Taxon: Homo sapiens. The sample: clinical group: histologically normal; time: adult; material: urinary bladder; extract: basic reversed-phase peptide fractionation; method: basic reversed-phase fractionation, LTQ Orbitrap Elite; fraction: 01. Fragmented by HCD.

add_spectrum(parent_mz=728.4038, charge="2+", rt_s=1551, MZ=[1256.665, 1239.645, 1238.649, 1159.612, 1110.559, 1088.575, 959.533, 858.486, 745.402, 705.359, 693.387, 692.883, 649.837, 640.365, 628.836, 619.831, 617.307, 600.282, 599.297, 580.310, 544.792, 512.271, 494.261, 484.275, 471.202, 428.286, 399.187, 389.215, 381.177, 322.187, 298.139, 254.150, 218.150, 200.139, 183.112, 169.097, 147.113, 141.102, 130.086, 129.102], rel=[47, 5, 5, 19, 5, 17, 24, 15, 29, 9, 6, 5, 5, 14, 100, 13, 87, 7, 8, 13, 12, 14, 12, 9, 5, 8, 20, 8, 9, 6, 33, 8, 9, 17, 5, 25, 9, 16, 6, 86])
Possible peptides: {"AKPAETLKPMGNAK": "99%"}
Modified residues: none
Calculated monoisotopic mass: 1454.7915 Da
Bonds covered: 11 of 13
Source protein: Myosin light chain kinase, smooth muscle (MYLK, Q15746)
Protein's organism: Homo sapiens
Measured neutral mass: 1454.793 Da
Ions assigned: 147.113 y1 | 218.150 y2 | 389.215 y4 | 617.307 y6 | 745.402 y7 | 858.486 y8 | 959.533 y9 | 1088.575 y10 | 544.792 y10²⁺ | 1159.612 y11 | 580.310 y11²⁺ | 1256.665 y12 | 628.836 y12²⁺ | 692.883 y13²⁺ | 200.139 b2 | 1238.649 b12 | 619.831 b12²⁺ | 129.102 y1-H2O | 130.086 y1-NH3 | 600.282 y6-NH3 | 1239.645 y12-NH3 | 183.112 b2-NH3 | 693.387 b7-H2O | 141.102 int. PA-CO | 169.097 int. PA | 298.139 int. PAE | 399.187 int. PAET | 471.202 int. PMGNA | 512.271 int. PAETL | 640.365 int. PAETLK